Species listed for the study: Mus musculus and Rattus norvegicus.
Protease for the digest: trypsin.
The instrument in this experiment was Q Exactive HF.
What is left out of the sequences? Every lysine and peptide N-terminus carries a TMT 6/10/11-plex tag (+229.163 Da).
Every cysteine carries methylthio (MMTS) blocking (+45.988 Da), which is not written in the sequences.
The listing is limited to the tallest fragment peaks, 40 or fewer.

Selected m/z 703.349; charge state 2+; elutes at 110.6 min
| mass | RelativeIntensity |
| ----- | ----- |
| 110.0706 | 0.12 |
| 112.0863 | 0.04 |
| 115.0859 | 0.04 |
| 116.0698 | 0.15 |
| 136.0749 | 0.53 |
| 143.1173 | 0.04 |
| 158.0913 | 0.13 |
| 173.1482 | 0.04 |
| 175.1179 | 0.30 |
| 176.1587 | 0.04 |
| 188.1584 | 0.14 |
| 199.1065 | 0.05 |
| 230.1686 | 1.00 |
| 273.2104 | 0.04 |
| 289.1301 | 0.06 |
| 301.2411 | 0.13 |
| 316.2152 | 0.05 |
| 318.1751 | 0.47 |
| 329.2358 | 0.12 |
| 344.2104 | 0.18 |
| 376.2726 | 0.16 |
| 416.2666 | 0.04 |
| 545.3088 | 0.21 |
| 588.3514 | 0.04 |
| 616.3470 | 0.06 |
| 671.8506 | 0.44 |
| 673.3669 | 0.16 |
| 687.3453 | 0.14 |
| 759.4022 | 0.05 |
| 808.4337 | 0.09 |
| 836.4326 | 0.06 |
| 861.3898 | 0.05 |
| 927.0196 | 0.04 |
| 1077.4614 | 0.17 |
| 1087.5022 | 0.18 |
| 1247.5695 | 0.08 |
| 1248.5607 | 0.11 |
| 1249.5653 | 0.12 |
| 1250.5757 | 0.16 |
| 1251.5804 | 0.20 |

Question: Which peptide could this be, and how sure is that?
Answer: VSEAGYYTMR
Assignment confidence: 0.99

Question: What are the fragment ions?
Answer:
- immonium R-NH3, 112.0863
- immonium Y, 136.0749
- y1-NH3, 158.0913
- y1, 175.1179
- intact tag, 230.1686
- y2-NH3, 289.1301
- a1, 301.2411
- b1, 329.2358
- b2, 416.2666
- b3, 545.3088
- a4, 588.3514
- b4, 616.3470
- b5, 673.3669
- a6, 808.4337
- b6, 836.4326
- y7, 861.3898
- y9, 1077.4614

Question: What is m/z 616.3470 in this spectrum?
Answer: The ion observed at m/z 616.3470 is b4. It represents the first 4 residues (VSEA), charge 1+.